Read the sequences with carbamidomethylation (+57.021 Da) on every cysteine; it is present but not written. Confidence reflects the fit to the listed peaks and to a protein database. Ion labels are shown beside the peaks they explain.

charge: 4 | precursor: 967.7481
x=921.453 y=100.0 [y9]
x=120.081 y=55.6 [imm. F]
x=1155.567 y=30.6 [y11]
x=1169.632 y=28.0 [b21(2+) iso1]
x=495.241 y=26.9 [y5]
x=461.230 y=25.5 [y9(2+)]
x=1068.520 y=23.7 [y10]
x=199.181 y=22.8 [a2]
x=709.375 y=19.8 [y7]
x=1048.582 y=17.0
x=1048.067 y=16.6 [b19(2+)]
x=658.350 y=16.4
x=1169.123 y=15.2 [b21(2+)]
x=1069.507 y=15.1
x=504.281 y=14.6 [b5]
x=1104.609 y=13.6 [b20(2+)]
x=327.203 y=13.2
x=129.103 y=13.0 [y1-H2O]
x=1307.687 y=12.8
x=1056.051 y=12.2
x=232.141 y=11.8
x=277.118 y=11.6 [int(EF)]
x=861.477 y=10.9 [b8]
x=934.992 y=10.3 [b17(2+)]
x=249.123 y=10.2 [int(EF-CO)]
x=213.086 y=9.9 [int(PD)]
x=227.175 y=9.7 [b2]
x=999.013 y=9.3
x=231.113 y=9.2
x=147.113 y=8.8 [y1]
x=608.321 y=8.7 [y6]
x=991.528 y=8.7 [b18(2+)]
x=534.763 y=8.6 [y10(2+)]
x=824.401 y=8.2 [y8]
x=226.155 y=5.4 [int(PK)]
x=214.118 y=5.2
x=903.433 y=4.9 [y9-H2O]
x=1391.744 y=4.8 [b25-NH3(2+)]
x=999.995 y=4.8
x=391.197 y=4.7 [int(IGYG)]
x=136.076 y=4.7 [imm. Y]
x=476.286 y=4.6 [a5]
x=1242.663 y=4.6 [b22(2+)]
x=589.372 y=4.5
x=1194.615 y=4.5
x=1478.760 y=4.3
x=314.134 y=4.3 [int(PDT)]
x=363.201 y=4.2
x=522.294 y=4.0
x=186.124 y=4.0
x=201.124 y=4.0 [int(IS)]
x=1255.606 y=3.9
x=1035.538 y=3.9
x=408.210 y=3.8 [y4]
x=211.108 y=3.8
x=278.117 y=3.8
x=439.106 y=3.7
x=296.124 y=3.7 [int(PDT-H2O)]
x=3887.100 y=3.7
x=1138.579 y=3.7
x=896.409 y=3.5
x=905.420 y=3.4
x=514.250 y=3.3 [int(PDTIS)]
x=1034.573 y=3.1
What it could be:
1. IIGYGLPFPKNPDQRGDLLIEFEVSFPDTISSSSK isolated at M+1 (90%)
PTMs: none
Calculated monoisotopic mass: 3865.9778 Da
Bond coverage: 18 of 34
Precursor neutral mass: 3866.963 Da (M+1 peak)
Order not fixed by the main ion series: G3-G5, L6-F8, P9-D17, E23-V24

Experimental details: Source organism: Homo sapiens. Digest: trypsin. Dissociation method: HCD.